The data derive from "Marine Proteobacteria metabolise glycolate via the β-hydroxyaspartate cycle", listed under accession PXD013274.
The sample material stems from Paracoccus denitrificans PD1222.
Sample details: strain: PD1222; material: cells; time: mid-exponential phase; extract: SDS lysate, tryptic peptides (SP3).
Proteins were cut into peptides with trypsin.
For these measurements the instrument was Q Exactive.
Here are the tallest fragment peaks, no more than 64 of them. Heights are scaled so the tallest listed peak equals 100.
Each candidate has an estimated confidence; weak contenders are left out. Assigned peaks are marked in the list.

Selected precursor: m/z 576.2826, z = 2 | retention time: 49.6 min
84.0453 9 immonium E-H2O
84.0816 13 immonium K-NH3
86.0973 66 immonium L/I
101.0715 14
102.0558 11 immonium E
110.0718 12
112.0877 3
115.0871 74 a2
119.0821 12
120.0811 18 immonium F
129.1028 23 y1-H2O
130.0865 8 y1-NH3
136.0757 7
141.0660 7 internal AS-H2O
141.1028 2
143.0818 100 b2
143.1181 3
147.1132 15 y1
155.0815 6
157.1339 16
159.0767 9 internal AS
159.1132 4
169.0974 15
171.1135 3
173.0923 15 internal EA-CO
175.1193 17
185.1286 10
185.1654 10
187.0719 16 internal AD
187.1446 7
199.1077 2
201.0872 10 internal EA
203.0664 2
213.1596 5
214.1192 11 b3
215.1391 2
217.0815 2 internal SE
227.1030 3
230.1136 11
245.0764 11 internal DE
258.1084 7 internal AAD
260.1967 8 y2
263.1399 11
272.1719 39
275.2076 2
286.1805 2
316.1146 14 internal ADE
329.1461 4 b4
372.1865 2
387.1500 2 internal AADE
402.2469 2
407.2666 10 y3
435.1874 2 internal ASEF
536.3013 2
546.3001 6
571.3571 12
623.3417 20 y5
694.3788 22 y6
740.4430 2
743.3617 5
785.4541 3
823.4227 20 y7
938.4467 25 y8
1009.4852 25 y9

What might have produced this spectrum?
- AAADEASEFLK (0.99)